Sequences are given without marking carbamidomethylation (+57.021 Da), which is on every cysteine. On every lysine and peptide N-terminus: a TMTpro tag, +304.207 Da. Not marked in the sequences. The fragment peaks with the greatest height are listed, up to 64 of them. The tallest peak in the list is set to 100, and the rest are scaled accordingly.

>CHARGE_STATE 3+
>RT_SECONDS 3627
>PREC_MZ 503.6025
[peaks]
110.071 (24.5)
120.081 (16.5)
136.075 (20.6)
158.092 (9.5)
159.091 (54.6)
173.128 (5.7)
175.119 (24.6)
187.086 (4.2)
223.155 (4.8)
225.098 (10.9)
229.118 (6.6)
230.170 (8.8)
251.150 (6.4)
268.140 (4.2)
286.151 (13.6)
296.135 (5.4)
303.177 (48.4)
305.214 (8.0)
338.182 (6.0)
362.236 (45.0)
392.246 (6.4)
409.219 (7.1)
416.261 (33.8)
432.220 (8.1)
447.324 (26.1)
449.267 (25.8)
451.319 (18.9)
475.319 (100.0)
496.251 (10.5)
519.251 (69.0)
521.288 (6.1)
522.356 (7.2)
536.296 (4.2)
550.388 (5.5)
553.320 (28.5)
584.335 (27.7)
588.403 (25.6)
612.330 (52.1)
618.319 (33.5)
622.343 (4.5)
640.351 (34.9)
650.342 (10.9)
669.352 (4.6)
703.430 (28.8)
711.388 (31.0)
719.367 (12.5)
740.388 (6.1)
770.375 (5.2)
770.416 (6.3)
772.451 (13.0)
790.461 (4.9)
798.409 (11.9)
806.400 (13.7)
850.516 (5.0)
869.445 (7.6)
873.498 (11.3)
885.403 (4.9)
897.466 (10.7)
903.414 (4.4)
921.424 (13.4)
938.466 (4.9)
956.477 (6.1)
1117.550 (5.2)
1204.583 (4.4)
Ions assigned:
| m/z | ion |
|---|---|
| 175.119 | y1 +R |
| 303.177 | y3 +AG |
| 416.261 | y4 +L |
| 553.320 | y5 +H |
| 640.351 | y6 +S |
| 711.388 | y7 +A |
| 897.466 | y8 +W |
| 1117.550 | y10 +GY |
| 392.246 | b1 +S |
| 449.267 | b2 +G |
| 612.330 | b3 +Y |
| 798.409 | b4 +W |
| 869.445 | b5 +A |
| 956.477 | b6 +S |
| 158.092 | y1-NH3 |
| 286.151 | y3-NH3 |
| 536.296 | y5-NH3 |
| 622.343 | y6-H2O |
| 938.466 | b6-H2O |
| 584.335 | a3 |
| 770.416 | a4 |
| 223.155 | int HL-CO |
| 225.098 | int SH |
| 251.150 | int HL |
| 296.135 | int ASH |
| 338.182 | int SHL |
| 409.219 | int ASHL |
| 110.071 | immonium H |
| 136.075 | immonium Y |
| 159.091 | immonium W |
| 305.214 | cleaved tag |
Top candidate: SGYWASHLAGR
Posterior probability: 99%
Theoretical neutral mass: 1507.7857 Da | Precursor error: +0.0 ppm | Share of listed intensity explained: 50% | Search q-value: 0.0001 | Species: Mus musculus | Measured neutral mass: 1507.786 Da

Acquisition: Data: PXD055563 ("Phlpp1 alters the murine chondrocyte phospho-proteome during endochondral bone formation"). Sample: Mus musculus. Sample conditions: material: chondrocytes; extract: total protein (unenriched); fraction: 10. Peptides were generated by digestion with trypsin. Measured on Orbitrap Fusion Lumos.